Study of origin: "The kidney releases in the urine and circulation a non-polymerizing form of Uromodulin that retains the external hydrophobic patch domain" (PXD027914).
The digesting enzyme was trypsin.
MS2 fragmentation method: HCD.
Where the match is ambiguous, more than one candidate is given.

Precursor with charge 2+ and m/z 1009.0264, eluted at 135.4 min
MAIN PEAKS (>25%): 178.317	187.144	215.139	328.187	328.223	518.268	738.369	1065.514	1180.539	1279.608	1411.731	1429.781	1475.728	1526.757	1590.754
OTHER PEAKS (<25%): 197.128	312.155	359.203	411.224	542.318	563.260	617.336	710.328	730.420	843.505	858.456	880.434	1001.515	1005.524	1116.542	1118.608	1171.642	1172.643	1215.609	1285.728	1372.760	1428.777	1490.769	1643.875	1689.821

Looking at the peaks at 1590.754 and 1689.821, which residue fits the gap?
Difference 99.067, in line with valine (V) (residue mass 99.068).

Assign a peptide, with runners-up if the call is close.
{"TLLVDPVVDGQGLFGM(+15.99)SPR": "very strong"}

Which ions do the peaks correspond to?
187.14 a2
197.13 b2-H2O
215.14 b2
312.16 internal VDP
328.19 internal LVD
328.22 b3
359.20 y3
411.22 internal VDPV
542.32 b5
563.26 y5
710.33 y6
738.37 y14++
880.43 y8
1001.52 y10-CH4SO
1065.51 y10
1116.54 y11-CH4SO
1180.54 y11
1215.61 y12-CH4SO
1279.61 y12
1411.73 y14-CH4SO
1475.73 y14
1526.76 y15-CH4SO
1590.75 y15
1689.82 y16
Apparently also in the isolation window: LADEVGDTVLFPVSEAIDK, charge 2, m/z 1009.52; its peaks: y8 858.46, y9 1005.52, y10 1118.61, y14 1490.77